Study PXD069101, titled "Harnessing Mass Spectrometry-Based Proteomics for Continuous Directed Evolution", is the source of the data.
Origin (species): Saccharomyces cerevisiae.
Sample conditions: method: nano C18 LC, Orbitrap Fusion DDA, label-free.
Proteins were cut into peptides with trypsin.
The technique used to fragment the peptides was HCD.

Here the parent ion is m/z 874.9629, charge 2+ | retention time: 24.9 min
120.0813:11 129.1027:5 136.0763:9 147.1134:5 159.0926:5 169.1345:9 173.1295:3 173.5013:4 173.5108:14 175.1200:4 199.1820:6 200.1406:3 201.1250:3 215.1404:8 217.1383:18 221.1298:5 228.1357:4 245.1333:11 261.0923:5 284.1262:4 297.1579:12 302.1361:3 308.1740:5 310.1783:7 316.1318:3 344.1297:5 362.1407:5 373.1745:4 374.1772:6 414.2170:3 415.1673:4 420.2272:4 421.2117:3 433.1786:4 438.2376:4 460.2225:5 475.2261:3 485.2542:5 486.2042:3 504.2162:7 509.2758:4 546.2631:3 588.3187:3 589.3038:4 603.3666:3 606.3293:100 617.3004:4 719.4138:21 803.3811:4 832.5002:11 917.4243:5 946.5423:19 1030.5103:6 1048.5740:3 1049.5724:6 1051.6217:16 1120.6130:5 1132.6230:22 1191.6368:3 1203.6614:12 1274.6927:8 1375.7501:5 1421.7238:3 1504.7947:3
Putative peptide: IMETAAWNIIPAQYK
Match probability: 99%
PTMs: none; Bond coverage: 13 of 14; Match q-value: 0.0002; Residues the ladder does not order: I1-M2
Peak annotations:
y1-18	129.1027
Imm-Y	136.0763
y1	147.1134
Imm-W	159.0926
internal NI-28	200.1406
a2	217.1383
internal NI	228.1357
b2	245.1333
internal ME	261.0923
internal ETA-18	284.1262
internal PAQ	297.1579
internal ETA	302.1361
y2	310.1783
internal MET-18	344.1297
internal MET	362.1407
internal ETAA	373.1745
b3	374.1772
internal WNI	414.2170
y3-18	420.2272
y3-17	421.2117
internal META	433.1786
y3	438.2376
internal PAQY	460.2225
b4	475.2261
internal AWNI	485.2542
y4	509.2758
b5	546.2631
y5-17	589.3038
y5	606.3293
b6	617.3004
y6	719.4138
b7	803.3811
y7	832.5002
b8	917.4243
y8	946.5423
b9	1030.5103
y9	1132.6230
y10	1203.6614
y11	1274.6927
y12	1375.7501
b13-18	1421.7238
y13	1504.7947